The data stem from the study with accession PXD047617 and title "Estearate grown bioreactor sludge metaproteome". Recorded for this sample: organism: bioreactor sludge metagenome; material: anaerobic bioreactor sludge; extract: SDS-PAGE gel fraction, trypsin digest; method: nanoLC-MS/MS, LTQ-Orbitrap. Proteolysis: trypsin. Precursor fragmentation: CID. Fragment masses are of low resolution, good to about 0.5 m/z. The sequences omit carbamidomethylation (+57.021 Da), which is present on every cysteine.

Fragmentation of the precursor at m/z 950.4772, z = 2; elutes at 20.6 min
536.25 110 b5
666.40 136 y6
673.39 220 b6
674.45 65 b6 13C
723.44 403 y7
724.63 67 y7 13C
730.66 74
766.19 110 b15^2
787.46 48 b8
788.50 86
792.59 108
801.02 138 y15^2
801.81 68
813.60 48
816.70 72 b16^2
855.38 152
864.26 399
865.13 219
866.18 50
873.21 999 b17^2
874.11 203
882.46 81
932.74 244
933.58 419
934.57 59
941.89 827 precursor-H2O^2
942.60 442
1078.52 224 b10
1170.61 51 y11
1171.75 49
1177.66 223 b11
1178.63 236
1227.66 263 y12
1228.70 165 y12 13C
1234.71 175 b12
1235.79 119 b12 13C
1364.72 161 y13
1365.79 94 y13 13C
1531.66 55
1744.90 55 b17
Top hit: GIEHVHGGYQVGPAQTLH
Certainty: very strong
Other possibilities: none
PTMs: none
Formula: C84H126N26O25
Calculated mass: 1898.9387 Da
Precursor mass error: +0.6 ppm
Backbone bonds with an ion: 11 of 17
Precursor neutral mass: 1898.940 Da
Termini: one end was not made by the enzyme